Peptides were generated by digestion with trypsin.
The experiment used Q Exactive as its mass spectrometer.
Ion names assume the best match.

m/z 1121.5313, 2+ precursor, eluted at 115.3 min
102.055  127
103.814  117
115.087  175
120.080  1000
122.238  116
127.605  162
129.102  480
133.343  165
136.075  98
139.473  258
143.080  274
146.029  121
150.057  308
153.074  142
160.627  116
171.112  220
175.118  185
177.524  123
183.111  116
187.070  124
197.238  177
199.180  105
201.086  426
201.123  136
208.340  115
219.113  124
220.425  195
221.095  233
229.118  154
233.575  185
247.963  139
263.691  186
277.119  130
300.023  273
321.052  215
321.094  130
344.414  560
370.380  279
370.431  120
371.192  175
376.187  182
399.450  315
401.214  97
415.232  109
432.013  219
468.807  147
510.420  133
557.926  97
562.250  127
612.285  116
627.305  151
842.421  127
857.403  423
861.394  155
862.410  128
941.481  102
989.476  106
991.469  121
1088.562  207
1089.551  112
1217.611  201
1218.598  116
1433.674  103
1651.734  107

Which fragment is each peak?
150.057	y(1)+ +M
221.095	y(2)+ +A
277.119	b(2)+ +FE
376.187	b(3)+ +V
562.250	b(5)+ +GE
861.394	b(8)+ +GIE
989.476	b(9)+ +K
1088.562	b(10)+ +V
1217.611	b(11)+ +E
1433.674	b(13)+ +TD
371.192	int AAEV
102.055	Imm-E
120.080	Imm-F

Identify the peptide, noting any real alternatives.
1. FEVGEGIEKVETDFAAEVAAM, 0.99

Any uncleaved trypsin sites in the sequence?
The chain stayed uncut after K9, which makes 1.

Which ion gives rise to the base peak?
The annotation at m/z 120.080 is Imm-F, which stands for the immonium ion of phenylalanine.

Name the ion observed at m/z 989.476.
Ion b(9)+ is the peak at m/z 989.476: the first 9 residues (FEVGEGIEK), charge 1+.

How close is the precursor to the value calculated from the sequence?
Referenced to the computed m/z of 1121.5328, the error is -1.4 ppm.